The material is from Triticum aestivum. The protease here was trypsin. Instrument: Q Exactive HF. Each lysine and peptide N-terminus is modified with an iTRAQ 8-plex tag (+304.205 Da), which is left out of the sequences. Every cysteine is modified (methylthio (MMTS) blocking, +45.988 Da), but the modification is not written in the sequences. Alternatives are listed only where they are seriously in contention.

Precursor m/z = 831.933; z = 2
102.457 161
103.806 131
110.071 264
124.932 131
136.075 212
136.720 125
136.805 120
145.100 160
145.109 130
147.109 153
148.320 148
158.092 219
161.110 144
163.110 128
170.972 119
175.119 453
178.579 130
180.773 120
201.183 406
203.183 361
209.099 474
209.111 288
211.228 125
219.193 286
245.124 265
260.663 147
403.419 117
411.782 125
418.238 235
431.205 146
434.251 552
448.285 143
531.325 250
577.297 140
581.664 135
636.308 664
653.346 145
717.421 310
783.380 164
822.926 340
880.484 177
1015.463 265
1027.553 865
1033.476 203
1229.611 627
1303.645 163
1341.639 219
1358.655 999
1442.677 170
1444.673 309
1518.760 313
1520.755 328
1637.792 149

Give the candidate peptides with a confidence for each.
ESDFYSVLGVSR
ID confidence: 0.99

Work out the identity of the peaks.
[(175.119, "y1"), (418.238, "y4"), (531.325, "y5"), (717.421, "y7"), (880.484, "y8"), (1027.553, "y9"), (1229.611, "y11"), (434.251, "b1"), (636.308, "b3"), (783.380, "b4"), (1033.476, "b6"), (158.092, "y1-NH3"), (245.124, "y2-NH3"), (1015.463, "b6-H2O"), (822.926, "prec-H2O(2+)"), (136.075, "Imm-Y")]

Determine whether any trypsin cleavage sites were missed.
There are none.